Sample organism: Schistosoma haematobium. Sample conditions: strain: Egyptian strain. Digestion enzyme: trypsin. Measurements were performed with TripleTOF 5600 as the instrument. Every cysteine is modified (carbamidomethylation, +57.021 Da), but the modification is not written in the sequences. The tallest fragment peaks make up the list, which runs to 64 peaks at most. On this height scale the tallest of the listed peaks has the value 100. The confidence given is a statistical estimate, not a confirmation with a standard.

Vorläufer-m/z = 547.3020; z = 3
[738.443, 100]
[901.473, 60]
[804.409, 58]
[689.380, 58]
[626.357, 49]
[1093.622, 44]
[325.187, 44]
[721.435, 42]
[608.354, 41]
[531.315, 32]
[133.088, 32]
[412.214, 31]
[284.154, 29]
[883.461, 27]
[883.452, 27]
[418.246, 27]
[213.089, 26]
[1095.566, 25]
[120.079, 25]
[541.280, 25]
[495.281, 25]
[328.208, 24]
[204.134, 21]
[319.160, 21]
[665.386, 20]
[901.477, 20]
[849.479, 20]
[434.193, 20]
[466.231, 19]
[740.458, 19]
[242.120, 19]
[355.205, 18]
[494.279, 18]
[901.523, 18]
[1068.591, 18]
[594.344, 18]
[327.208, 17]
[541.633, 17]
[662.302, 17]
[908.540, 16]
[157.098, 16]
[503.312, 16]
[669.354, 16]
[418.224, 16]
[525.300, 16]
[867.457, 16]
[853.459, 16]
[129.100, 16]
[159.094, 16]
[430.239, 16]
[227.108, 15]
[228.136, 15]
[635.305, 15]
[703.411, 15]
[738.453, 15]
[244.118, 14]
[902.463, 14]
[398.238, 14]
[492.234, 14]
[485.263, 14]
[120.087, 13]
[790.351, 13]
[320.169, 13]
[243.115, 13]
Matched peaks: 129.100: y(1)-H2O, 157.098: a(2), 204.134: y(2), 319.160: y(3), 325.187: int. PVQ, 412.214: b(4), 418.224: y(4), 525.300: b(5), 531.315: y(5), 541.633: prec-NH3+++, 626.357: b(6), 689.380: y(7), 721.435: b(7)-H2O, 804.409: y(8), 883.452: y(9)-H2O, 901.473: y(9)
Putative IDs: {"SPVQITLPDGTIVDGK": "99%"}
Mods: none | Formula: C72H122N18O25 | Share of listed intensity explained: 34% | Cleavages seen: 10 of 15 | Precursor neutral mass: 1638.884 Da